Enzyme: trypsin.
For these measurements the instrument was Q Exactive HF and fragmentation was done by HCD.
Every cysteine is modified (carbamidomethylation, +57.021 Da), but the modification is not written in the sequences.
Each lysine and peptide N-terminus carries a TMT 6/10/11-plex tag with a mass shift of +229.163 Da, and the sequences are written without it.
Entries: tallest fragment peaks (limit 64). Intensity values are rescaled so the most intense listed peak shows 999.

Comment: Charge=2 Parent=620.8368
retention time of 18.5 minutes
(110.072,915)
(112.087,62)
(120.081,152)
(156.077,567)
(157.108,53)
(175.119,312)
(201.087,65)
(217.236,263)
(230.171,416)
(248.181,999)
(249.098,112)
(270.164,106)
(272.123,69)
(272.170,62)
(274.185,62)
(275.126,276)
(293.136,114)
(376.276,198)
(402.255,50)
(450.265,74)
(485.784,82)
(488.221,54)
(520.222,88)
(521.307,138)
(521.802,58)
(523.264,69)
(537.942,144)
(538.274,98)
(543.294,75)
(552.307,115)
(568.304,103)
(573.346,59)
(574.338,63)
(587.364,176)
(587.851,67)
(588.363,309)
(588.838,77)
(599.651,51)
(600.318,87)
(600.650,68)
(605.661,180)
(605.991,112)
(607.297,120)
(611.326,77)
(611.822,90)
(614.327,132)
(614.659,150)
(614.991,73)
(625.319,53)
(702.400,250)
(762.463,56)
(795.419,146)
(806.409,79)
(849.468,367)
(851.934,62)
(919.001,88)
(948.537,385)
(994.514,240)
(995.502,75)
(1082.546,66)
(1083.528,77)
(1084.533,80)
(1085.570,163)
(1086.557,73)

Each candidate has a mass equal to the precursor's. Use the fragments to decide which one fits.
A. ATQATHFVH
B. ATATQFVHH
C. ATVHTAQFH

Select B (ATATQFVHH). b and y ions with a match: 4 for A, 7 for B and 3 for C.

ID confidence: 99%
Matched peaks: 110.07 [immonium H], 120.08 [immonium F], 156.08 [y1+], 230.17 [cleaved tag], 275.13 [y2-H2O+], 293.14 [y2+], 402.26 [b2+], 574.34 [b4+], 702.40 [b5+], 849.47 [b6+], 948.54 [b7+]